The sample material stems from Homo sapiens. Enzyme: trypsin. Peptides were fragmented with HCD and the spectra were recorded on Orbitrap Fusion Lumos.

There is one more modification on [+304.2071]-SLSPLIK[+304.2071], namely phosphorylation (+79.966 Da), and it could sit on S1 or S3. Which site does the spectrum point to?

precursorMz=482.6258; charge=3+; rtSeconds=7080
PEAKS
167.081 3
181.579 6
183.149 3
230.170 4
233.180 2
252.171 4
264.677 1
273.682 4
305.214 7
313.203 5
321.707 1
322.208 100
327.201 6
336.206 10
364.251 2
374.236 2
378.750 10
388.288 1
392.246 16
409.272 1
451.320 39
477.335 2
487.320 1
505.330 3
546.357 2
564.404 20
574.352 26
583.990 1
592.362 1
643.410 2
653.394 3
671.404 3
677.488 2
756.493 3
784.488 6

The observation of b(1) at 392.246 and b(2) at 505.330 is consistent with S3 and inconsistent with S1. With the modification at S3, the peptide reads [+304.2071]-SLS[+79.9663]PLIK[+304.2071].

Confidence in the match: 99%
Annotation: [(451.320, "y(1)"), (574.352, "b(3)-H3PO4"), (564.404, "y(2)"), (392.246, "b(1)"), (305.214, "cleaved tag"), (784.488, "b(5)-H3PO4"), (505.330, "b(2)"), (671.404, "b(4)-H3PO4"), (477.335, "a(2)"), (677.488, "y(3)"), (364.251, "a(1)"), (487.320, "b(2)-H2O")]